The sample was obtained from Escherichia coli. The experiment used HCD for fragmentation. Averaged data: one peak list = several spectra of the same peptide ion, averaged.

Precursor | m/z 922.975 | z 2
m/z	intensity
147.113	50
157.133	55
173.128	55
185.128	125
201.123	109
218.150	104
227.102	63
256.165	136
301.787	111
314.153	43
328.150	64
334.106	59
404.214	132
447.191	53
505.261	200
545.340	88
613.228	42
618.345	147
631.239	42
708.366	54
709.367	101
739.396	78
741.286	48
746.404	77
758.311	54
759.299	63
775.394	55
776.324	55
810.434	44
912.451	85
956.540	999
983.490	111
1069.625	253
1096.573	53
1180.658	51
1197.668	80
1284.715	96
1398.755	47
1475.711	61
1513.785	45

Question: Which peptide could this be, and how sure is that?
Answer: LSMDNSQLPLQLTGEAK (99%)

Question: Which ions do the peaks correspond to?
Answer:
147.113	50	y1
157.133	55	?
173.128	55	a2
185.128	125	?
201.123	109	b2
218.150	104	y2
227.102	63	?
256.165	136	?
301.787	111	?
314.153	43	b3-H2O
328.150	64	?
334.106	59	internal SMD
404.214	132	y4
447.191	53	b4
505.261	200	y5
545.340	88	?
613.228	42	?
618.345	147	y6
631.239	42	b6-NH3
708.366	54	?
709.367	101	?
739.396	78	?
741.286	48	?
746.404	77	y7
758.311	54	b7-H2O
759.299	63	b7-NH3
775.394	55	?
776.324	55	b7
810.434	44	?
912.451	85	?
956.540	999	y9
983.490	111	?
1069.625	253	y10
1096.573	53	?
1180.658	51	y11-NH3
1197.668	80	?
1284.715	96	y12
1398.755	47	y13
1475.711	61	?
1513.785	45	y14

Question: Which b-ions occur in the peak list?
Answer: b2, b4 and b7.

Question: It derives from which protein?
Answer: Probable phospholipid transport protein YdbH (ydbH, P52645), residues 321 to 337.

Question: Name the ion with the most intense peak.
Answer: That peak, m/z 956.540, is y9: the last 9 residues (PLQLTGEAK), charge 1+.

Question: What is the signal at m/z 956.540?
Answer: Ion y9 is the peak at m/z 956.540: the last 9 residues (PLQLTGEAK), charge 1+.